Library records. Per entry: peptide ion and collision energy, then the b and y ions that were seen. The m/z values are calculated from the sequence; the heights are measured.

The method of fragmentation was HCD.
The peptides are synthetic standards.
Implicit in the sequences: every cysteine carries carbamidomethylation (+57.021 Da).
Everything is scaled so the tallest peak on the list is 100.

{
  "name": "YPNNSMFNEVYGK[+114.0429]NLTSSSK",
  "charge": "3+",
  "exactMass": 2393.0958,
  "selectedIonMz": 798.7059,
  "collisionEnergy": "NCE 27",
  "msms": [[147.113, 10, "y1"], [234.145, 15, "y2"], [261.123, 10, "b2"], [321.177, 13, "y3"], [375.166, 6, "b3"], [408.209, 30, "y4"], [489.209, 6, "b4"], [489.764, 15, "y8^2"], [509.257, 38, "y5"], [518.275, 31, "y9^2"], [576.241, 11, "b5"], [599.807, 66, "y10^2"], [622.341, 20, "y6"], [649.341, 11, "y11^2"], [707.282, 17, "b6"], [713.862, 4, "y12^2"], [736.384, 47, "y7"], [770.884, 5, "y13^2"], [844.418, 100, "y14^2"], [854.350, 15, "b7"], [909.938, 8, "y15^2"], [943.431, 7, "b15^2"], [953.454, 9, "y16^2"], [968.393, 20, "b8"], [978.521, 20, "y8"], [1010.476, 6, "y17^2"], [1035.543, 76, "y9"], [1067.497, 11, "y18^2"], [1097.436, 30, "b9"], [1196.504, 28, "b10"], [1198.606, 83, "y10"], [1297.675, 9, "y11"]]
}

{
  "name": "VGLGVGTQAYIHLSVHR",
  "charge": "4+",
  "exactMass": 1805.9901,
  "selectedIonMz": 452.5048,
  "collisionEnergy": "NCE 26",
  "msms": [[157.097, 14, "b2"], [175.119, 12, "y1"], [270.181, 3, "b3"], [312.178, 6, "y2"], [327.203, 19, "b4"], [374.714, 32, "y6^2"], [408.560, 2, "y10^3"], [411.246, 6, "y3"], [426.271, 10, "b5"], [431.256, 17, "y7^2"], [442.242, 5, "y11^3"], [483.293, 9, "b6"], [498.278, 29, "y4"], [512.788, 37, "y8^2"], [544.967, 10, "b16^3"], [548.307, 100, "y9^2"], [611.362, 31, "y5"], [612.336, 33, "y10^2"], [662.860, 3, "y11^2"], [691.370, 28, "y12^2"], [748.421, 26, "y6"], [769.415, 15, "y14^2"], [861.505, 8, "y7"], [1024.569, 5, "y8"]]
}

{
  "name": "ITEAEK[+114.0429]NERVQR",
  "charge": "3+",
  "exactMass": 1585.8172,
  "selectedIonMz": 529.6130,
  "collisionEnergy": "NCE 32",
  "msms": [[175.119, 3, "y1"], [215.139, 6, "b2"], [522.289, 6, "y7^2"], [558.347, 1, "y4"], [586.810, 7, "y8^2"], [622.329, 35, "y9^2"], [686.850, 79, "y10^2"], [737.374, 100, "y11^2"]]
}

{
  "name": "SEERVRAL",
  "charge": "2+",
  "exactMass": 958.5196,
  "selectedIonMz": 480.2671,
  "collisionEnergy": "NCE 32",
  "msms": [[132.102, 14, "y1"], [203.139, 6, "y2"], [217.082, 24, "b2"], [307.708, 23, "y5^2"], [359.240, 10, "y3"], [372.230, 100, "y6^2"], [379.201, 22, "b6^2"], [414.720, 8, "b7^2"], [458.309, 16, "y4"], [502.226, 8, "b4"], [601.294, 6, "b5"]]
}

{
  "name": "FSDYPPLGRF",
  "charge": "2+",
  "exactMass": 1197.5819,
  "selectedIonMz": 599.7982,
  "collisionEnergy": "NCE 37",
  "msms": [[166.086, 4, "y1"], [235.108, 10, "b2"], [295.176, 9, "y5^2"], [343.703, 18, "y6^2"], [350.135, 28, "b3"], [379.209, 6, "y3"], [492.293, 5, "y4"], [589.346, 50, "y5"], [686.398, 100, "y6"], [849.462, 25, "y7"], [964.489, 12, "y8"], [1033.510, 1, "b9"], [1051.521, 8, "y9"]]
}

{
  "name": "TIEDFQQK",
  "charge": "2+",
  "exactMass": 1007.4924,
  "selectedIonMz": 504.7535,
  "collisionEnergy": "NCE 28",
  "msms": [[147.113, 2, "y1"], [215.139, 33, "b2"], [275.171, 5, "y2"], [344.182, 2, "b3"], [403.230, 2, "y3"], [454.230, 3, "y7^2"], [459.209, 1, "b4"], [550.298, 10, "y4"], [665.325, 16, "y5"], [794.368, 100, "y6"], [907.452, 3, "y7"]]
}

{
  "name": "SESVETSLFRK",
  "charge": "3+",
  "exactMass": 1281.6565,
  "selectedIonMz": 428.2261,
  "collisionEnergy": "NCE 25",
  "msms": [[147.113, 2, "y1"], [217.082, 26, "b2"], [303.214, 2, "y2"], [304.114, 2, "b3"], [325.703, 2, "y5^2"], [376.227, 7, "y6^2"], [440.748, 16, "y7^2"], [450.282, 8, "y3"], [490.282, 10, "y8^2"], [533.798, 100, "y9^2"], [563.366, 6, "y4"], [598.320, 10, "y10^2"], [650.398, 11, "y5"], [751.446, 15, "y6"], [880.489, 21, "y7"]]
}

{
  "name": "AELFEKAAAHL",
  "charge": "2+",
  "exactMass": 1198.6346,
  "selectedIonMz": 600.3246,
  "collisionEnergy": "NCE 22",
  "msms": [[132.102, 4, "y1"], [201.087, 25, "b2"], [269.161, 21, "y2"], [314.171, 20, "b3"], [340.198, 10, "y3"], [411.235, 6, "y4"], [443.743, 17, "y8^2"], [461.239, 7, "b4"], [482.272, 13, "y5"], [500.285, 77, "y9^2"], [534.777, 100, "b10^2"], [564.806, 8, "y10^2"], [590.282, 10, "b5"], [610.367, 18, "y6"], [718.377, 3, "b6"], [739.410, 23, "y7"], [789.414, 6, "b7"], [860.451, 10, "b8"], [886.478, 24, "y8"], [931.488, 27, "b9"], [999.562, 15, "y9"]]
}

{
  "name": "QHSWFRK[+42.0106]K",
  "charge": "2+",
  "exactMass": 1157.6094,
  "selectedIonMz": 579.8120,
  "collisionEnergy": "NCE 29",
  "msms": [[147.113, 32, "y1"], [266.125, 14, "b2"], [317.218, 30, "y2"], [473.319, 12, "y3"], [506.759, 32, "b7^2"], [515.783, 25, "y7^2"], [620.388, 24, "y4"], [806.467, 30, "y5"], [893.499, 100, "y6"]]
}

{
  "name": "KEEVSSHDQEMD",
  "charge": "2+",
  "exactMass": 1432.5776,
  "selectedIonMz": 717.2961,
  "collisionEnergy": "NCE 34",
  "msms": [[134.045, 7, "y1"], [258.145, 8, "b2"], [265.085, 16, "y2"], [387.187, 7, "b3"], [394.128, 3, "y3"], [399.193, 3, "b7^2"], [456.707, 21, "b8^2"], [486.256, 9, "b4"], [520.736, 37, "b9^2"], [522.186, 2, "y4"], [573.288, 4, "b5"], [585.257, 100, "b10^2"], [650.777, 23, "b11^2"], [660.320, 4, "b6"], [774.272, 8, "y6"], [797.379, 11, "b7"], [861.304, 6, "y7"], [912.406, 23, "b8"], [948.336, 9, "y8"], [1040.464, 6, "b9"], [1047.405, 5, "y9"], [1169.507, 7, "b10"], [1176.447, 6, "y10"], [1305.490, 5, "y11"]]
}

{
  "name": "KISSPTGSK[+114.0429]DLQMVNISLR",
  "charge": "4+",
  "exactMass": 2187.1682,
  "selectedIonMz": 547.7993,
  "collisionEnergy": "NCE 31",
  "msms": [[175.119, 8, "y1"], [242.186, 4, "b2"], [288.203, 4, "y2"], [329.218, 5, "b3"], [351.219, 2, "y6^2"], [375.235, 30, "y3"], [416.250, 13, "b4"], [488.319, 19, "y4"], [558.288, 8, "b10^2"], [559.298, 8, "y14^3"], [602.362, 100, "y5"], [614.351, 10, "b6"], [614.830, 12, "b11^2"], [634.331, 2, "b17^3"], [671.372, 4, "b7"], [678.859, 32, "b12^2"], [701.430, 25, "y6"], [715.893, 3, "y11^2"], [744.380, 24, "b13^2"], [758.404, 4, "b8"], [759.409, 4, "y12^2"], [787.920, 2, "y13^2"], [793.914, 3, "b14^2"], [832.471, 16, "y7"], [1115.569, 3, "b10"], [1188.641, 2, "y10"]]
}

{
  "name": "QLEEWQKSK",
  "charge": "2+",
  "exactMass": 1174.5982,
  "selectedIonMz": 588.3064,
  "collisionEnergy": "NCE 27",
  "msms": [[234.145, 43, "y2"], [242.150, 36, "b2"], [362.240, 29, "y3"], [371.193, 7, "b3"], [403.214, 14, "y6^2"], [467.735, 14, "y7^2"], [490.298, 29, "y4"], [524.277, 21, "y8^2"], [676.378, 50, "y5"], [805.420, 36, "y6"], [934.463, 100, "y7"], [1029.500, 7, "b8"], [1047.547, 14, "y8"]]
}

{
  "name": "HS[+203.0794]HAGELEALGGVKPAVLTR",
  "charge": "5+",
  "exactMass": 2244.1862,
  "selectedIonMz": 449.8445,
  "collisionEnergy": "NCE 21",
  "msms": [[175.119, 1, "y1"], [195.129, 1, "y3^2"], [276.167, 5, "y2"], [328.708, 2, "y6^2"], [370.905, 6, "y11^3"], [389.251, 10, "y3"], [392.756, 3, "y7^2"], [411.672, 2, "b6^2"], [468.215, 8, "b7^2"], [470.801, 9, "y9^2"], [499.311, 100, "y10^2"], [532.736, 26, "b8^2"], [555.853, 13, "y11^2"], [568.254, 54, "b9^2"], [586.632, 4, "b16^3"], [591.372, 5, "y12^2"], [624.796, 2, "b10^2"], [656.409, 15, "y6"]]
}

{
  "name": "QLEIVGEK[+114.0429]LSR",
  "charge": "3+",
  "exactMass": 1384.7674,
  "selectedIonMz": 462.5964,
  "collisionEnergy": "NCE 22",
  "msms": [[175.119, 5, "y1"], [242.150, 7, "b2"], [262.151, 22, "y2"], [309.190, 21, "y4^2"], [371.193, 3, "b3"], [373.711, 15, "y5^2"], [375.235, 34, "y3"], [402.222, 100, "y6^2"], [451.756, 95, "y7^2"], [484.277, 9, "b4"], [508.298, 32, "y8^2"], [572.820, 33, "y9^2"], [583.345, 4, "b5"], [617.373, 15, "y4"], [629.362, 8, "y10^2"], [640.366, 2, "b6"], [746.416, 3, "y5"], [769.409, 2, "b7"], [803.437, 27, "y6"], [902.505, 8, "y7"]]
}